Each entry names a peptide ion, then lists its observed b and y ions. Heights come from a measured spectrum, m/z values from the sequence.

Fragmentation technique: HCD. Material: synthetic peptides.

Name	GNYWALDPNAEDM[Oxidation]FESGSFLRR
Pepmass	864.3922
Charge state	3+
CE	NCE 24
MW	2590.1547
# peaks
- 886.407(100) [y15 2+]
- 1035.981(69) [y18 2+]
- 1000.463(47) [y17 2+]
- 943.921(46) [y16 2+]
- 335.135(27) [b3]
- 1129.021(24) [y19 2+]
- 172.072(15) [b2]
- 592.251(12) [b5]
- 521.214(10) [b4]
- 623.306(8) [y10 2+]
- 820.362(5) [b7]
- 175.119(4) [y1]
- 837.881(3) [y14 2+]
END

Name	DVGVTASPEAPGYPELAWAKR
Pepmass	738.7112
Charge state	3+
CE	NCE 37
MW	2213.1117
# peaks
- 970.547(100) [y8]
- 1287.684(98) [y11]
- 272.124(79) [b3]
- 215.103(57) [b2]
- 644.346(24) [y11 2+]
- 485.777(17) [y8 2+]
- 175.119(17) [y1]
- 744.452(17) [y6]
- 1190.632(16) [y10]
- 631.367(14) [y5]
- 1358.722(13) [y12]
- 560.330(12) [y4]
- 679.864(12) [y12 2+]
- 371.193(10) [b4]
- 873.494(8) [y7]
- 1584.817(7) [y14]
- 374.251(7) [y3]
- 1133.610(6) [y9]
- 567.309(6) [y9 2+]
- 792.912(6) [y14 2+]
- 472.240(5) [b5]
- 303.214(5) [y2]
- 543.277(4) [b6]
END

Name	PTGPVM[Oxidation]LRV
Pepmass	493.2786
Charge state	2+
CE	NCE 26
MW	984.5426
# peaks
- 787.449(100) [y7]
- 888.497(64) [y8]
- 199.108(38) [b2]
- 394.228(20) [y7 2+]
- 730.428(20) [y6]
- 365.718(17) [y6 2+]
- 444.752(16) [y8 2+]
- 256.129(8) [b3]
- 534.307(7) [y4]
- 118.086(7) [y1]
- 434.739(6) [b8 2+]
- 633.375(5) [y5]
- 387.271(4) [y3]
- 274.187(2) [y2]
END

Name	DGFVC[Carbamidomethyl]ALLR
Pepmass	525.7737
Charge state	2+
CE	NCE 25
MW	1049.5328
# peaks
- 632.355(100) [y5]
- 731.423(69) [y6]
- 320.124(59) [b3]
- 472.324(19) [y4]
- 366.215(15) [y6 2+]
- 439.749(15) [y7 2+]
- 419.193(13) [b4]
- 288.203(10) [y2]
- 401.287(7) [y3]
- 175.119(7) [y1]
- 878.492(4) [y7]
- 173.056(3) [b2]
- 650.260(3) [b6]
- 763.344(3) [b7]
- 316.681(3) [y5 2+]
- 579.223(2) [b5]
- 468.260(1) [y8 2+]
- 876.428(1) [b8]
END

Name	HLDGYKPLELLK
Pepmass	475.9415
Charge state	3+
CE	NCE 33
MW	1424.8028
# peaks
- 147.113(100) [y1]
- 712.460(94) [y6]
- 251.150(92) [b2]
- 356.734(92) [y6 2+]
- 586.262(82) [b5]
- 260.197(54) [y2]
- 615.408(34) [y5]
- 423.199(32) [b4]
- 502.324(28) [y4]
- 527.272(27) [b9 2+]
- 583.814(26) [b10 2+]
- 373.281(26) [y3]
- 366.177(24) [b3]
- 714.357(24) [b6]
- 406.208(16) [b7 2+]
- 588.337(11) [y10 2+]
- 644.879(9) [y11 2+]
- 530.824(8) [y9 2+]
- 462.751(7) [b8 2+]
- 420.781(7) [y7 2+]
- 840.555(5) [y7]
- 640.356(4) [b11 2+]
- 187.144(4) [y3 2+]
- 357.682(2) [b6 2+]
- 1166.620(2) [b10]
- 924.494(2) [b8]
- 1053.536(2) [b9]
END

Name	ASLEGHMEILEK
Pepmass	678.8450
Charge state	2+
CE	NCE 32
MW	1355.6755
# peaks
- 956.487(100) [y8]
- 147.113(98) [y1]
- 599.810(73) [y10 2+]
- 855.367(72) [b8]
- 968.451(71) [b9]
- 276.155(64) [y2]
- 643.326(59) [y11 2+]
- 1085.530(56) [y9]
- 762.407(52) [y6]
- 389.239(47) [y3]
- 478.747(41) [y8 2+]
- 543.268(41) [y9 2+]
- 899.466(39) [y7]
- 1081.535(34) [b10]
- 595.283(33) [b6]
- 631.366(29) [y5]
- 450.236(28) [y7 2+]
- 159.076(27) [b2]
- 502.324(26) [y4]
- 726.324(25) [b7]
- 1210.577(22) [b11]
- 1198.614(16) [y10]
- 272.160(12) [b3]
- 401.203(9) [b4]
- 428.187(6) [b8 2+]
- 484.729(5) [b9 2+]
- 541.271(4) [b10 2+]
END

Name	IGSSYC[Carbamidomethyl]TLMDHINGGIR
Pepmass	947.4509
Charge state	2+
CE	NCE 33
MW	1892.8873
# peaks
- 766.432(100) [y7]
- 1012.499(69) [y9]
- 881.459(65) [y8]
- 516.289(53) [y5]
- 1226.631(46) [y11]
- 1125.583(45) [y10]
- 1386.662(34) [y12]
- 629.373(31) [y6]
- 402.246(26) [y4]
- 175.119(23) [y1]
- 693.834(15) [y12 2+]
- 775.366(14) [y13 2+]
- 171.113(14) [b2]
- 890.909(12) [y16 2+]
- 862.398(12) [y15 2+]
- 258.145(10) [b3]
- 1265.529(5) [b11]
- 1549.725(5) [y13]
- 818.882(4) [y14 2+]
- 613.819(4) [y11 2+]
END

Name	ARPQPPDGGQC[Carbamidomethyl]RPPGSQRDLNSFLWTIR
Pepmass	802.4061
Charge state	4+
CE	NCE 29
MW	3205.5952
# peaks
- 762.389(100) [b7]
- 815.745(65) [y21 3+]
- 175.119(57) [y1]
- 228.146(52) [b2]
- 943.997(43) [y16 2+]
- 660.815(41) [b12 2+]
- 453.257(29) [b4]
- 796.738(22) [y20 3+]
- 791.381(20) [b22 3+]
- 686.661(12) [b19 3+]
- 575.324(11) [y9 2+]
- 575.330(11) [y4]
- 878.098(10) [b24 3+]
- 993.826(10) [y26 3+]
- 786.378(10) [b15 2+]
- 648.319(10) [b18 3+]
- 1036.557(9) [y8]
- 1004.491(9) [b10]
- 688.414(7) [y5]
- 840.403(7) [b23 3+]
- 629.667(6) [y16 3+]
END

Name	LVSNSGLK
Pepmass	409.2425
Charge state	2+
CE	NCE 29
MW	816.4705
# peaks
- 605.325(100) [y6]
- 704.394(25) [y7]
- 213.160(11) [b2]
- 404.250(7) [y4]
- 147.113(7) [y1]
- 317.218(5) [y3]
- 518.293(4) [y5]
- 260.197(4) [y2]
- 558.288(1) [b6]
END

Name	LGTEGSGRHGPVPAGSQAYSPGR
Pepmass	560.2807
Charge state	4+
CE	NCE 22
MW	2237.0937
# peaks
- 579.289(100) [y5]
- 416.225(66) [y4]
- 650.326(62) [y6]
- 830.414(55) [b18 2+]
- 794.895(54) [b17 2+]
- 730.866(36) [b16 2+]
- 553.945(36) [b18 3+]
- 329.193(34) [y3]
- 530.266(25) [b17 3+]
- 487.580(23) [b16 3+]
- 687.350(22) [b15 2+]
- 290.148(15) [y5 2+]
- 545.767(15) [y11 2+]
- 637.310(10) [b20 3+]
- 658.839(8) [b14 2+]
- 574.794(7) [b12 2+]
- 389.696(7) [y7 2+]
- 325.666(7) [y6 2+]
- 208.616(6) [y4 2+]
- 525.260(5) [b11 2+]
- 778.384(4) [y7]
- 911.945(4) [b19 2+]
- 433.212(4) [y8 2+]
- 165.100(4) [y3 2+]
- 458.569(3) [b15 3+]
- 171.113(3) [b2]
- 865.416(2) [y8]
END

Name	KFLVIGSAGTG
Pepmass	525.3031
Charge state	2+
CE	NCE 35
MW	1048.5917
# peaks
- 177.087(100) [y2]
- 488.323(79) [b4]
- 601.407(55) [b5]
- 873.519(52) [b9]
- 389.255(47) [b3]
- 234.108(30) [y3]
- 745.461(27) [b7]
- 816.498(26) [b8]
- 276.171(24) [b2]
- 562.283(24) [y7]
- 449.199(21) [y6]
- 658.429(16) [b6]
- 373.234(9) [b7 2+]
- 661.352(8) [y8]
- 305.146(7) [y4]
- 487.787(6) [b10 2+]
- 774.436(6) [y9]
- 392.178(5) [y5]
- 329.718(4) [b6 2+]
- 408.753(2) [b8 2+]
- 437.263(2) [b9 2+]
- 921.504(1) [y10]
- 974.567(1) [b10]
END

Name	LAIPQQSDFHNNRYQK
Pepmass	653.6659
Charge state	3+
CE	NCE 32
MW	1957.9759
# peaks
- 831.393(100) [y13 2+]
- 185.128(35) [b2]
- 718.837(14) [y11 2+]
- 822.422(14) [y6]
- 553.778(12) [y8 2+]
- 782.866(10) [y12 2+]
- 1106.549(7) [y8]
- 887.935(6) [y14 2+]
- 959.481(6) [y7]
- 1308.608(5) [y10]
- 654.808(5) [y10 2+]
- 1436.667(4) [y11]
- 708.379(3) [y5]
- 298.213(3) [b3]
- 1221.576(3) [y9]
- 480.244(3) [y7 2+]
- 147.113(2) [y1]
- 923.453(2) [y15 2+]
- 594.336(2) [y4]
- 438.235(1) [y3]
- 611.292(1) [y9 2+]
END